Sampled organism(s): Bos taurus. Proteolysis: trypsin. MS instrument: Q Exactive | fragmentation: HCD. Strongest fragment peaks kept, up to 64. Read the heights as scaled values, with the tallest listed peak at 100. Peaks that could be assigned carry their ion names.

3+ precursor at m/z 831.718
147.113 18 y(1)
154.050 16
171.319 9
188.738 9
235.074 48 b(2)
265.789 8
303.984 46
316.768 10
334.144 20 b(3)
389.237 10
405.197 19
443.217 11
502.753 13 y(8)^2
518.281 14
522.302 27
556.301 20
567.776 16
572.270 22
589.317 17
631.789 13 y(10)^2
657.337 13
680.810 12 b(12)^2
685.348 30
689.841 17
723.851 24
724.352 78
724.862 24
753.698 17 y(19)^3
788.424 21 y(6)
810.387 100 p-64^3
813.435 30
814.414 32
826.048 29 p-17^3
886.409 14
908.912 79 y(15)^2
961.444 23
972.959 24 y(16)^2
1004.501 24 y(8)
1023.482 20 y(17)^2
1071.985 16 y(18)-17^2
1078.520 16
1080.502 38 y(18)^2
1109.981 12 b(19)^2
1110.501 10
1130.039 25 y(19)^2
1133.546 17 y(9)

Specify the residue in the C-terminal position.
K, that is, lysine.

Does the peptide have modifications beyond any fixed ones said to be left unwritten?
Yes, this peptide carries oxidation on M2.

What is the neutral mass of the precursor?
It is 2492.132 Da, since (m/z − 1.00728) × 3 gives that value.

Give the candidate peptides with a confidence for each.
SM(+15.99)VNTKPEQAEEESEEVREQK
Confidence: 99%
Other contenders: none close